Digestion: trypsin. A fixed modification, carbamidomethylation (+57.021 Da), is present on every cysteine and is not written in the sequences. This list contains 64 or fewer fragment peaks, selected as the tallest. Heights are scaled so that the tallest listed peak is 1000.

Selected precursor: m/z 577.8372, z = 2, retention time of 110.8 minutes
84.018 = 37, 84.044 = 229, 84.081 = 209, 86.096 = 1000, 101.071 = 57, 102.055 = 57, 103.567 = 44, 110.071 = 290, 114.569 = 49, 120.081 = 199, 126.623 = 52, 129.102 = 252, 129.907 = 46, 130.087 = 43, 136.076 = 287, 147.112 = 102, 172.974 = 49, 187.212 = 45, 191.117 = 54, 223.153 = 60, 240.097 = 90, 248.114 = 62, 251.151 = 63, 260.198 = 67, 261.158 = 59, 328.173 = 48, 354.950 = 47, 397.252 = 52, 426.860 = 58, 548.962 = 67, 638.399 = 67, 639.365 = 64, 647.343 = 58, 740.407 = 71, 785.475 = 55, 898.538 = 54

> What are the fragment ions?
84.044 -> imm. Q-NH3, 84.081 -> imm. K-NH3, 86.096 -> imm. L/I, 101.071 -> a1, 110.071 -> imm. H, 120.081 -> imm. F, 129.102 -> y1-H2O, 130.087 -> y1-NH3, 147.112 -> y1, 223.153 -> int(HI-CO), 240.097 -> b2-NH3, 251.151 -> int(HI), 260.198 -> y2, 261.158 -> int(LF), 397.252 -> y3, 638.399 -> y5, 740.407 -> b6-H2O, 785.475 -> y6, 898.538 -> y7

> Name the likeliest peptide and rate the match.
{"QQLFLQHIK": "99%"}

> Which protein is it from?
ABC transporter ATP-binding protein (EC547_05675, A0AB37UYU9, Helicobacter pylori), residues 127 to 135 (not unique: other genes encoding it, 35).

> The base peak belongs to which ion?
The ion observed at m/z 86.096 is imm. L/I. It represents the immonium ion of leucine or isoleucine.

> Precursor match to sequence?
Calculated m/z 577.8377 implies an error of -0.8 ppm.